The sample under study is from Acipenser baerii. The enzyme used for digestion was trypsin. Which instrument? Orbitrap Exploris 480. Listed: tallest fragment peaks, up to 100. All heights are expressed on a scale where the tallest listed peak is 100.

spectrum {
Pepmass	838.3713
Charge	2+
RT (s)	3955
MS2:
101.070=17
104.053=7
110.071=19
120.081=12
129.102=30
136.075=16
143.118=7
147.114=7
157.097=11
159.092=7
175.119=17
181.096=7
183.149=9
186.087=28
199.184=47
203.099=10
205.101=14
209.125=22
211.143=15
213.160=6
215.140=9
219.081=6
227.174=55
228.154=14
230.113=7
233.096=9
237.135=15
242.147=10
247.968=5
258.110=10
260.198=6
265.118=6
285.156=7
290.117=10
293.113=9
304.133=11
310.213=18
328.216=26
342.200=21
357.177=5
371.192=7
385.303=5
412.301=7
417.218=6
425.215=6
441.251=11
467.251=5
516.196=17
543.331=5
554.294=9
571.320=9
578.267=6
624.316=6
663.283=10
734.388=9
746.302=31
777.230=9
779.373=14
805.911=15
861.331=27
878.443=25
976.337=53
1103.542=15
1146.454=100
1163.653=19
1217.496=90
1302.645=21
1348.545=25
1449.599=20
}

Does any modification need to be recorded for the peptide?
Yes, this peptide has methylthio (MMTS) blocking on C10.

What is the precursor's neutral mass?
(m/z − 1.00728) × 2 = 1674.728 Da.

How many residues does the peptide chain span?
Number of residues: 15.

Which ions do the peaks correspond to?
175.119 is y1, 746.302 is y6, 861.331 is y7, 976.337 is y8, 1146.454 is y10, 1217.496 is y11, 1348.545 is y12, 1449.599 is y13, 227.174 is b2, 310.213 is b3-H2O, 441.251 is b4-H2O, 199.184 is a2, 205.101 is int TM-CO, 215.140 is int LT, 233.096 is int TM, 265.118 is int YT, 304.133 is int TMA, 357.177 is int AGID, 417.218 is int LTMA, 104.053 is Imm-M, 136.075 is Imm-Y

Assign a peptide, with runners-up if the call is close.
LLTMAGIDDC(mmts)YTSAR
ID confidence: 0.90
Other candidates: none

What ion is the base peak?
The ion at m/z 1146.454 is y10, corresponding to the last 10 residues (GIDDCYTSAR), charge 1+.